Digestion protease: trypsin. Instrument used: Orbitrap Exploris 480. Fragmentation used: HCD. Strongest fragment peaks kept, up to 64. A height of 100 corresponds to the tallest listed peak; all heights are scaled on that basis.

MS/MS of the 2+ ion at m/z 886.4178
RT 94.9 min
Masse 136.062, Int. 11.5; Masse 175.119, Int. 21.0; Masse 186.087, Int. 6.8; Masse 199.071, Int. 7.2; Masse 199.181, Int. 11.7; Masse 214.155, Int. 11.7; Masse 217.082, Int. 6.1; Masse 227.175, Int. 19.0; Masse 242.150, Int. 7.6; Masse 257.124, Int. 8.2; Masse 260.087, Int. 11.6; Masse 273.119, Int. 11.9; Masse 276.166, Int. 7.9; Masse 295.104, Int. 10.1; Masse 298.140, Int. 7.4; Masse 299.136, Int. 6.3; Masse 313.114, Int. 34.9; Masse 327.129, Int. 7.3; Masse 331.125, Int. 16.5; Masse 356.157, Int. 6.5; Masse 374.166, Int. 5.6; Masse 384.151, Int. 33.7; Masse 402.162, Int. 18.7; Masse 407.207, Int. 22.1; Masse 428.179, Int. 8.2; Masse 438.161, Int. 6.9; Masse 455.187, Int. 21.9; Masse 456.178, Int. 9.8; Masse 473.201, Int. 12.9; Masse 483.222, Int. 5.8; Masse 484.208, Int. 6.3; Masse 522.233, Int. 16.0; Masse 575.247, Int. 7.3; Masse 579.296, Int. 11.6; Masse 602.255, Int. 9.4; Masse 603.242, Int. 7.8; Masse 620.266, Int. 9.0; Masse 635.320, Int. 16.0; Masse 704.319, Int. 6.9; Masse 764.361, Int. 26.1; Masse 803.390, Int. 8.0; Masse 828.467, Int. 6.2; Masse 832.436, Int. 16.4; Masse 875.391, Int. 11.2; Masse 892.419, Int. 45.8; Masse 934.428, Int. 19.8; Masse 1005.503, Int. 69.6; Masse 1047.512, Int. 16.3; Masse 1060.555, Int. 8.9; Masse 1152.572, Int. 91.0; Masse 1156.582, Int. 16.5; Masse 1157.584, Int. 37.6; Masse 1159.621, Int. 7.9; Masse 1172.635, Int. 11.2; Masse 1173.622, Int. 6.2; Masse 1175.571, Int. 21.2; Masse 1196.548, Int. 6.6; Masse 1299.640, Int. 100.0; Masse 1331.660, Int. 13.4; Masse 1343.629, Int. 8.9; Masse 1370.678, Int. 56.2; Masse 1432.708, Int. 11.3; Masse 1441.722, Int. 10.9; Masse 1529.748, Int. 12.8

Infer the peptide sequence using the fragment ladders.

The precursor at m/z 886.4178, charge 2+, has a neutral mass of 1770.821 Da.

y ladder as read from the C-terminus, with water plus a proton (19.018) as the base:
y1 175.119: +156.101 = R
y2 276.166: +101.047 = T
y3 407.207: +131.041 = M
y4 522.233: +115.026 = D
y5 635.320: +113.087 = L/I
y6 764.361: +129.041 = E
y7 892.419: +128.058 = Q
y8 1005.503: +113.084 = L/I
y9 1152.572: +147.069 = F
y10 1299.640: +147.068 = F
y11 1370.678: +71.038 = A
y12 1441.722: +71.044 = A
MH+ - last y ion: 330.11 = an unread stretch

b series, reading in from the N-terminus, initial value a proton (1.007):
b2 217.082: +216.075 = possibly C + L/I, or D + T, or E + S (order not shown)
b3 331.125: +114.043 = N
b4 402.162: +71.037 = A
b5 473.201: +71.039 = A
b6 620.266: +147.065 = F

These steps get as far as [216.075]NAAFFLQELDMTR, leaving the gaps open. L = Leu or Ile.

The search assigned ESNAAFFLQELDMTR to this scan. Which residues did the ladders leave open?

The gap of 216.075 is ES, calculated 216.075.
Whole peptide: calculated 1770.825 Da, measured 1770.821.

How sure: 0.99
Peak assignments:
175.119	y1
276.166	y2
407.207	y3
522.233	y4
635.320	y5
764.361	y6
892.419	y7
1005.503	y8
1152.572	y9
1299.640	y10
1370.678	y11
1441.722	y12
217.082	b2
331.125	b3
402.162	b4
473.201	b5
620.266	b6
875.391	y7-NH3
199.071	b2-H2O
313.114	b3-H2O
384.151	b4-H2O
455.187	b5-H2O
456.178	b5-NH3
602.255	b6-H2O
603.242	b6-NH3
374.166	a4
186.087	internal-NA
214.155	internal-LQ-CO
242.150	internal-LQ
257.124	internal-NAA
273.119	internal-SNA